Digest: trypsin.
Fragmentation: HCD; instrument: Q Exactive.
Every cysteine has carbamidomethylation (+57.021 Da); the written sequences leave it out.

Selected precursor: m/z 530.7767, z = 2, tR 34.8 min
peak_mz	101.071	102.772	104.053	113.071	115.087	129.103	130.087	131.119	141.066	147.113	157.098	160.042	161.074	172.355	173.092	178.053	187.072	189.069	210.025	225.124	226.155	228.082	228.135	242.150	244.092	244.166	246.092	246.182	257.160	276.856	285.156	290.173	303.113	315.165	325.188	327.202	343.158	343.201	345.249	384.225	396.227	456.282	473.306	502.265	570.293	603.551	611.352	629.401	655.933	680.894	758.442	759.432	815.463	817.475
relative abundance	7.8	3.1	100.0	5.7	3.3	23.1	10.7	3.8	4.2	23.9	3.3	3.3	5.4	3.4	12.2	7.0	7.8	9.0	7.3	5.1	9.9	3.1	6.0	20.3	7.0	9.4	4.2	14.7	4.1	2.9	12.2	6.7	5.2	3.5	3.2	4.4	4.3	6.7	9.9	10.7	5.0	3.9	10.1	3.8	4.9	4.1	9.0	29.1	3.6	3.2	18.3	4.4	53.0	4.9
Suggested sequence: GGMGEGVQVVK
Confidence: 99%
Modified residues: none; Precursor error: +0.5 ppm; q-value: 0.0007; Observed mass: 1059.539 Da; Stretches of unproven order: G2-M3, G6-V7
Fragment ions: 104.053 -> imm M, 815.463 -> y8, 629.401 -> y6, 147.113 -> y1, 129.103 -> y1-H2O, 758.442 -> y7, 246.182 -> y2, 285.156 -> int. GVQ, 130.087 -> y1-NH3, 384.225 -> int. GVQV, 473.306 -> y4, 345.249 -> y3, 189.069 -> int. GM, 101.071 -> imm Q, 187.072 -> int. GE, 244.092 -> int. GEG, 228.135 -> int. VQ, 161.074 -> int. GM-CO, 303.113 -> b4, 327.202 -> int. VQV, 246.092 -> b3, 456.282 -> y4-NH3, 502.265 -> y10(2+), 157.098 -> int. GV, 228.082 -> b3-H2O